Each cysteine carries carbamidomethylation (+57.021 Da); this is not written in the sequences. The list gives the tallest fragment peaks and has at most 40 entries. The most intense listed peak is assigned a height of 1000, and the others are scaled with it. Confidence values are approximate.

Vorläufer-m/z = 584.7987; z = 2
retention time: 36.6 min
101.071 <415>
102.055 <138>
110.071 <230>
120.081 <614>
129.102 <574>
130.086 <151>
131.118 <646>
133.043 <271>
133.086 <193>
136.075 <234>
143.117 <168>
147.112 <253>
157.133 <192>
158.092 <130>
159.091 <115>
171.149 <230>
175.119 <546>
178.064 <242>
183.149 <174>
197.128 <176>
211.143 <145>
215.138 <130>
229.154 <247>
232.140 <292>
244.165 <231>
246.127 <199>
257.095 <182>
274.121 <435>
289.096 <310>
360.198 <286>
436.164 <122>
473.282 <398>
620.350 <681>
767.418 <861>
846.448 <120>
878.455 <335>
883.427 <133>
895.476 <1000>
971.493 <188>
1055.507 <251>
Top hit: ICQFFLQGR (prob. 0.99)
Formula: C53H81N15O13S
Protein: Nucleoporin NUP42 (NUP42, O15504)
Taxon: Homo sapiens
Order not fixed by the main ion series: none
Matched peaks:
101.071  immonium Q
120.081  immonium F
133.043  immonium C(cam)
158.092  y1-NH3+
175.119  y1+
232.140  y2+
246.127  a2+
274.121  b2+
289.096  internal CQ
360.198  y3+
436.164  internal CQF
473.282  y4+
620.350  y5+
767.418  y6+
878.455  y7-NH3+
895.476  y7+
1055.507  y8+

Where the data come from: The sample comes from Homo sapiens. Sample conditions: run type: fraction series; strain: HCCLM3; material: cells; health: hepatocellular carcinoma; method: Q Exactive, data-dependent LC-MS/MS. Fragmentation used: HCD.